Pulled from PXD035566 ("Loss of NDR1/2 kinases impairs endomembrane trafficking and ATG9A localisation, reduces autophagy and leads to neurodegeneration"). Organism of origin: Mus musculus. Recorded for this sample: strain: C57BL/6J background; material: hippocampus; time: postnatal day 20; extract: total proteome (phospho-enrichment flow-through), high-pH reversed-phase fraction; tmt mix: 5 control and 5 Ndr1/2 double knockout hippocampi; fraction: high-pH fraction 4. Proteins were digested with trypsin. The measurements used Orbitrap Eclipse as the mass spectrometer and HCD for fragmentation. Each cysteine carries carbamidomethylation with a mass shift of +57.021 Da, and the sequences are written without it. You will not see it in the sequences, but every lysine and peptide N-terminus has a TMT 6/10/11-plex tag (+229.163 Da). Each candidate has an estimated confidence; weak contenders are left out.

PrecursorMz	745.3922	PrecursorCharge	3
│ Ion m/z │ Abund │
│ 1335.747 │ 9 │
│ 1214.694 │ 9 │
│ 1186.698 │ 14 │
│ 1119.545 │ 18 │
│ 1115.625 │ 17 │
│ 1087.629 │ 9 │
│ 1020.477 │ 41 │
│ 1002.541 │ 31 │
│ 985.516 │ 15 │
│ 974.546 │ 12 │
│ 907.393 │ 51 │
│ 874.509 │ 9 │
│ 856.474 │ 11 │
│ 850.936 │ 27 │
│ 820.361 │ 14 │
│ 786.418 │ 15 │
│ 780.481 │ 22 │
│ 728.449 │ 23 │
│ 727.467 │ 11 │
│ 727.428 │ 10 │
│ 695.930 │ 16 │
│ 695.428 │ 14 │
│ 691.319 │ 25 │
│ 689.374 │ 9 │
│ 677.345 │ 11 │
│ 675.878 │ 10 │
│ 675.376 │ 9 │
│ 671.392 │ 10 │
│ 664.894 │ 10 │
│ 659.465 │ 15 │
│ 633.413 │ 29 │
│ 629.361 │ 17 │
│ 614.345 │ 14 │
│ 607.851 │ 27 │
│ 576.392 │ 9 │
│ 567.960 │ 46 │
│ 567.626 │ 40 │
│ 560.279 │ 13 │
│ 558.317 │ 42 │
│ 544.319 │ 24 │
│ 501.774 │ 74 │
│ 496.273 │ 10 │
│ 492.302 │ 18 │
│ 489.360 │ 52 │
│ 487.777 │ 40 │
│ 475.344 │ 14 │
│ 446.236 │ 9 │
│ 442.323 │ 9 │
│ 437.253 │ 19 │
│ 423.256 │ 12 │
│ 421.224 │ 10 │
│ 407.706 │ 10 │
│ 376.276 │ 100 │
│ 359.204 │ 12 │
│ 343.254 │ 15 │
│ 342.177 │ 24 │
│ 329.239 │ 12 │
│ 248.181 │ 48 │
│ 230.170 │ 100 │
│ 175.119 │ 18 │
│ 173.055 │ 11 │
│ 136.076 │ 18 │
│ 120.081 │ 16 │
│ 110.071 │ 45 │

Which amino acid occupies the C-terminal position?
Arginine, R.

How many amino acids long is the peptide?
18 amino acid residues.

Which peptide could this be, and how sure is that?
SRTGLEELVLSEMNSPSR [near certain, 99%]

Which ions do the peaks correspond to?
175.119 [y1 +R], 359.204 [y3 +PS], 446.236 [y4 +S], 560.279 [y5 +N], 691.319 [y6 +M], 820.361 [y7 +E], 907.393 [y8 +S], 1020.477 [y9 +L], 1119.545 [y10 +V], 437.253 [b6++], 1002.541 [b7 +E], 501.774 [b7++], 1115.625 [b8 +L], 558.317 [b8++], 1214.694 [b9 +V], 607.851 [b9++], 342.177 [y3-NH3], 614.345 [b4-NH3], 727.428 [b5-NH3], 856.474 [b6-NH3], 985.516 [b7-NH3], 974.546 [a7], 1087.629 [a8], 1186.698 [a9], 230.170 [intact tag]

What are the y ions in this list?
y1, y3, y4, y5, y6, y7, y8, y9 and y10.

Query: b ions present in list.
b6, b7, b8 and b9.

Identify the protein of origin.
GRIP1-associated protein 1 (Gripap1, Q8VD04), residues 606 to 623.